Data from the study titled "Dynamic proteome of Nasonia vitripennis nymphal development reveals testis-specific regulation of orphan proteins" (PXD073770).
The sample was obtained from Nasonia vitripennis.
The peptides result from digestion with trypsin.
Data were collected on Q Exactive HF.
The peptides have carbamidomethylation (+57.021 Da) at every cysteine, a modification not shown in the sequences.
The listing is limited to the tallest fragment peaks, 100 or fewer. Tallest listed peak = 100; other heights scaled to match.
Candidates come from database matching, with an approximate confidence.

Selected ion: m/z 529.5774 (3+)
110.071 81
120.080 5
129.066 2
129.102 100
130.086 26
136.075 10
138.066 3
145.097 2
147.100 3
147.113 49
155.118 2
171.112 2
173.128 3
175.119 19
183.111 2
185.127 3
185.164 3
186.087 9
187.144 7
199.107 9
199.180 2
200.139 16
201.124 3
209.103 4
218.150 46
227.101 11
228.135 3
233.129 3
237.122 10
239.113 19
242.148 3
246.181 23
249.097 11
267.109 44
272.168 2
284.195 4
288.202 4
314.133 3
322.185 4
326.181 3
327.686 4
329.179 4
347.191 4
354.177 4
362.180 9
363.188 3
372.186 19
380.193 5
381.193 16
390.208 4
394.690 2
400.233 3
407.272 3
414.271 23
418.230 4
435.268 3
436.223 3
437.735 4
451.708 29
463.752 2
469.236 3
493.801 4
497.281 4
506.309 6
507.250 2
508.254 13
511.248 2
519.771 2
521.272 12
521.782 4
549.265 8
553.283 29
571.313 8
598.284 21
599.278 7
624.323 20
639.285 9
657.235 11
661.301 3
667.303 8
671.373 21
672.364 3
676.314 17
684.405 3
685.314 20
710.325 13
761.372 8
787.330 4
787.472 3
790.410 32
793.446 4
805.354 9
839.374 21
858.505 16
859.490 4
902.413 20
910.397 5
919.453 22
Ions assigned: 120.080 is b3-18^2; 129.102 is y1-18; 130.086 is y1-17; 147.113 is y1; 183.111 is b2-17; 200.139 is b2; 246.181 is y2; 314.133 is internal-PES; 354.177 is b4-18; 372.186 is b4; 451.708 is y8^2; 469.236 is b5; 598.284 is b6; 657.235 is internal-PEGEED; 667.303 is b7-18; 676.314 is y6; 685.314 is b7; 805.354 is y7; 902.413 is y8
Proposed peptide: KAGDPESPEGEEDVK 0.99
Modifications: none | Elemental formula: C65H103N17O29 | Error: -0.2 ppm | Intensity explained: 35% | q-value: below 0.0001 | Order not shown by the fragments: K1-A2, G3-D4, G10-D13
Apparently also in the isolation window: HELQMAEAK (2+), giving 218.150 is y2; 267.109 is b2; 347.191 is y3; 380.193 is b3; 418.230 is y4; 508.254 is b4; 549.265 is y5; 710.325 is b6; 790.410 is y7; 839.374 is b7; 919.453 is y8